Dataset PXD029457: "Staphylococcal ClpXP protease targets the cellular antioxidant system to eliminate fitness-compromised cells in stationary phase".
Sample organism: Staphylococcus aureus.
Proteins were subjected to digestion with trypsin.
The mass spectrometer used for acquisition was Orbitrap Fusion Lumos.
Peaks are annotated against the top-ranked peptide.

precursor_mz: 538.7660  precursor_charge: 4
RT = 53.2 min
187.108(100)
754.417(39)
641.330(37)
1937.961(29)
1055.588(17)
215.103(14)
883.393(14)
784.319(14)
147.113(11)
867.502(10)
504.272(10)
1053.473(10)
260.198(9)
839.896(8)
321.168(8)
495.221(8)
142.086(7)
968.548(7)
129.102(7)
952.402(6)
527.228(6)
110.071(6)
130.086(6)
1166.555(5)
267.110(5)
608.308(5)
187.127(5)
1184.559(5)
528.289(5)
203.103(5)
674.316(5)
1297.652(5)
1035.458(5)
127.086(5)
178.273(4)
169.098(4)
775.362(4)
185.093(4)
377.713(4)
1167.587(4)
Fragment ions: y1 at 147.113, y2 at 260.198, y4 at 504.272, y5 at 641.330, y5 2+ at 321.168, y6 at 754.417, y6 2+ at 377.713, y7 at 867.502, y8 at 968.548, y9 at 1055.588, y9 2+ at 528.289, y17 at 1937.961, b2 at 215.103, y1-H2O at 129.102, y1-NH3 at 130.086, a2 at 187.108, int TT-H2O at 185.093, int TT at 203.103, int EH at 267.110, int LHDE at 495.221, imm. H at 110.071
Candidate peptides: {"DVTTEHEGEVSTILHDEIK": "very high"}
PTMs: none
Elemental formula: C91H146N24O36
Theoretical neutral mass: 2151.0332 Da
Precursor error: +0.8 ppm
Matched intensity: 74%
Bond coverage: 9 of 18
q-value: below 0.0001
Precursor neutral mass: 2151.035 Da
Residues the ladder does not order: D1-V2, T3-V10, D16-E17